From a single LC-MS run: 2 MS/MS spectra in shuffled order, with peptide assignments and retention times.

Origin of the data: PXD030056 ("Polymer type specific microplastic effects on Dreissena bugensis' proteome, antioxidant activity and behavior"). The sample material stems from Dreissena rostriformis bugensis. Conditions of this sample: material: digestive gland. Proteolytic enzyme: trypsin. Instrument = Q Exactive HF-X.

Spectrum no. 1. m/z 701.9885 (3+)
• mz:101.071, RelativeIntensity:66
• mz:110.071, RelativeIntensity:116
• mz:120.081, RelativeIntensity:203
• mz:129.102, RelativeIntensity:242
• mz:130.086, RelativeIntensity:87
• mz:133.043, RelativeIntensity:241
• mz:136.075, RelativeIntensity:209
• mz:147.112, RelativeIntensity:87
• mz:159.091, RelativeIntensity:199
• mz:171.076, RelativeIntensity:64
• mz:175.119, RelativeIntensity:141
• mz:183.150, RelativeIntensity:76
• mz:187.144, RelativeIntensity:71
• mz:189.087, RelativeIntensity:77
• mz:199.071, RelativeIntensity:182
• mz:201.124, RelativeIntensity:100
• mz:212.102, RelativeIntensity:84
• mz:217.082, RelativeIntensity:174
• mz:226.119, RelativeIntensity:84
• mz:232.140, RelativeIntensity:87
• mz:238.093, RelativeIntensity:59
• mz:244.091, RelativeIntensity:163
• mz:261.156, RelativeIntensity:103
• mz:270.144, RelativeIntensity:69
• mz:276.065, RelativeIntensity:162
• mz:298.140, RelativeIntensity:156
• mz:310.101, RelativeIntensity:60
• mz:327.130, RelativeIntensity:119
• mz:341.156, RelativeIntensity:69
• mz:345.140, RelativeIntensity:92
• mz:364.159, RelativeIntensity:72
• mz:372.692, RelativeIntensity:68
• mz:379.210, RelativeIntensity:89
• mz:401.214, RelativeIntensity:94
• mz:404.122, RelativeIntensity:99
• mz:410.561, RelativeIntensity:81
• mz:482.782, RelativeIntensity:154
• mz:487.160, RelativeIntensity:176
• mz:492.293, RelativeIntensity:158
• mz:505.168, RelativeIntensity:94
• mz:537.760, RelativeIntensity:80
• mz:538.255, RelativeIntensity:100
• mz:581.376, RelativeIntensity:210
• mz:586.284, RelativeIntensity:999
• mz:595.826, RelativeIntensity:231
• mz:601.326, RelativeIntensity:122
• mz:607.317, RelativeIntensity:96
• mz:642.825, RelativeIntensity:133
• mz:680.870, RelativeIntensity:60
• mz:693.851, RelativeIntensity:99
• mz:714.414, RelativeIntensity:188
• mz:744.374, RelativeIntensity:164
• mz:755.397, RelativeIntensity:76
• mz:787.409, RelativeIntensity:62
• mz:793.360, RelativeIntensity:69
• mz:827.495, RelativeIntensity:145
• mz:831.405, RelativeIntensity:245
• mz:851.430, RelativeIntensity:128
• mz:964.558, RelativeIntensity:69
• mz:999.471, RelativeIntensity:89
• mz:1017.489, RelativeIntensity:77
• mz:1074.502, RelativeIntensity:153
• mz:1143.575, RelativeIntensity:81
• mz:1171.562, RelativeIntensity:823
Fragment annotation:
175.12	y_1 +R
232.14	y_2 +G
379.21	y_3 +F
492.29	y_4 +I
607.32	y_5 +D
744.37	y_6 +H
372.69	y_6 2+
831.41	y_7 +S
1017.49	y_8 +W
1074.50	y_9 +G
537.76	y_9 2+
1171.56	y_10 +P
586.28	y_10 2+
642.83	y_11 2+ +L
999.47	y_8-H2O
298.14	b_3-H2O
201.12	int. SI
244.09	int. DQ
276.07	int. C[+57.0215]D
327.13	int. DQT-H2O
345.14	int. DQT
404.12	int. C[+57.0215]DQ
505.17	int. C[+57.0215]DQT
101.07	immonium Q
110.07	immonium H
120.08	immonium F
133.04	immonium C(cam)
159.09	immonium W
Putative peptide: DSIC[+57.0215]DQTLPGWSHDIFGR - 0.99
Recorded at 114.9 min

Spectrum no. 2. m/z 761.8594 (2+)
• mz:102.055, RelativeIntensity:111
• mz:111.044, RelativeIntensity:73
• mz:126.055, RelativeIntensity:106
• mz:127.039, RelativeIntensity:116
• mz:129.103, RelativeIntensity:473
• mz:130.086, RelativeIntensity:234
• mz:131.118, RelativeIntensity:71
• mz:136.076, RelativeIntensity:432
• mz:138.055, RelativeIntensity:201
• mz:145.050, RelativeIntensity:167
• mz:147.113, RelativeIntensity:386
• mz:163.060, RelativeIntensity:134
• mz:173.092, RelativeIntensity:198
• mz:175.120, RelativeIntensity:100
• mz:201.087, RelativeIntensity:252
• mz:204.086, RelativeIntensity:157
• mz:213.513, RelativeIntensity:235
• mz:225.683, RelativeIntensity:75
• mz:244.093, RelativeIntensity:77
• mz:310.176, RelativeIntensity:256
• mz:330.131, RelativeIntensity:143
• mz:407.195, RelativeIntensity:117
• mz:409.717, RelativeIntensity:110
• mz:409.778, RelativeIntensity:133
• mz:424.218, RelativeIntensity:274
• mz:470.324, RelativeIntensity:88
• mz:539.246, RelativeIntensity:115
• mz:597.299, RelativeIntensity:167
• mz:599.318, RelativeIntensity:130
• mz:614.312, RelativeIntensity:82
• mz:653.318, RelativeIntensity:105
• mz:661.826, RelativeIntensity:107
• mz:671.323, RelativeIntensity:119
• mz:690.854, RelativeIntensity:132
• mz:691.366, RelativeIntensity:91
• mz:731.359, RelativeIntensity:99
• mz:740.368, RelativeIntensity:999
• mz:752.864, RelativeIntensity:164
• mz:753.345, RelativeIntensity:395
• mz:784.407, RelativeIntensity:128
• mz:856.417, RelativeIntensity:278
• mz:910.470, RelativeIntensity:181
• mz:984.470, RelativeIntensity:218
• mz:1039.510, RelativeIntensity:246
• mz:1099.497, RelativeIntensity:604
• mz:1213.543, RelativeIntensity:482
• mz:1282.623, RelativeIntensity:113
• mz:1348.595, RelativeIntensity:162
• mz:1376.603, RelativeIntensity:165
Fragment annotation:
147.11	y_1 +K
310.18	y_2 +Y
424.22	y_3 +N
539.25	y_4 +D
597.30	y_9 2+
661.83	y_10 2+ +E
201.09	b_2 +AE
330.13	b_3 +E
599.32	b_5 +LR
856.42	b_7 +QE
984.47	b_8 +Q
1099.50	b_9 +D
1213.54	b_10 +N
1376.60	b_11 +Y
129.10	y_1-H2O
130.09	y_1-NH3
407.20	y_3-NH3
173.09	a_2
752.86	prec-H2O 2+
753.35	prec-NH3 2+
244.09	int. QD
102.06	immonium E
136.08	immonium Y
Putative peptide: AEELRQEQDNYK - 0.99
Recorded at 32.9 min